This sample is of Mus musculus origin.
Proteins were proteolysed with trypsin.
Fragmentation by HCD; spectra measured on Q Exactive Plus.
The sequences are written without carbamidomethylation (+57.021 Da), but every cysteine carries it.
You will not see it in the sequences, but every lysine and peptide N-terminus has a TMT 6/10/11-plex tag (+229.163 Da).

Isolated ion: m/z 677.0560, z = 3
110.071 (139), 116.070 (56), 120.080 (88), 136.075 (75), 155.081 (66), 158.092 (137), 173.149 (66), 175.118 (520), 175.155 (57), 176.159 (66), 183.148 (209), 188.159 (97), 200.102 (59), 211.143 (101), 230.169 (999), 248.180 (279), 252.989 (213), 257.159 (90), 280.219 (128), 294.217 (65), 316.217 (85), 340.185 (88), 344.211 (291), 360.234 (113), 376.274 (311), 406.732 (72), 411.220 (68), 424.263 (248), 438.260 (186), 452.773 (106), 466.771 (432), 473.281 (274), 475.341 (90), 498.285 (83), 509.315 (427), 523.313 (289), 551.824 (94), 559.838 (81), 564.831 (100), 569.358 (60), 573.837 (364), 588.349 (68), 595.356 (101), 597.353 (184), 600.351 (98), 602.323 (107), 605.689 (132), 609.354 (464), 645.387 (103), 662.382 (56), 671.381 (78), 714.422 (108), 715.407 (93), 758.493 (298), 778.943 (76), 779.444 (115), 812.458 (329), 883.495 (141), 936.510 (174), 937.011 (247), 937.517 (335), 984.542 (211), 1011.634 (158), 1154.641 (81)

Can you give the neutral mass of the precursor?
2028.146 Da, from (m/z − 1.00728) × 3.

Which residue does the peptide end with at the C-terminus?
It is arginine (R).

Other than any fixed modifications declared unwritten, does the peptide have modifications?
No reportable modification.

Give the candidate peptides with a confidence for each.
1) KCQGITAPIEAQVR, 99%

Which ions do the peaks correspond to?
ion	m/z
y1-NH3	158.09
y1	175.12
intact tag	230.17
y2-NH3	257.16
b1++	294.22
int(PIE)	340.19
y7++	406.73
int(APIE)	411.22
b3++	438.26
b4++	466.77
y4	473.28
b5++	523.31
b6-H2O++	564.83
b6++	573.84
b7-H2O++	600.35
y5	602.32
b7++	609.35
p-NH3+++	671.38
b9++	714.42
y6	715.41
b10++	778.94
b10++ iso1	779.44
y7	812.46
y8	883.50
y9	984.54
y11	1154.64

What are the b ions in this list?
b1, b3, b4, b5, b6, b7, b9 and b10.

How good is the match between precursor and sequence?
The calculated m/z equals 677.0591; accordingly, the error equals -4.6 ppm.

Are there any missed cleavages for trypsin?
1, namely after K1.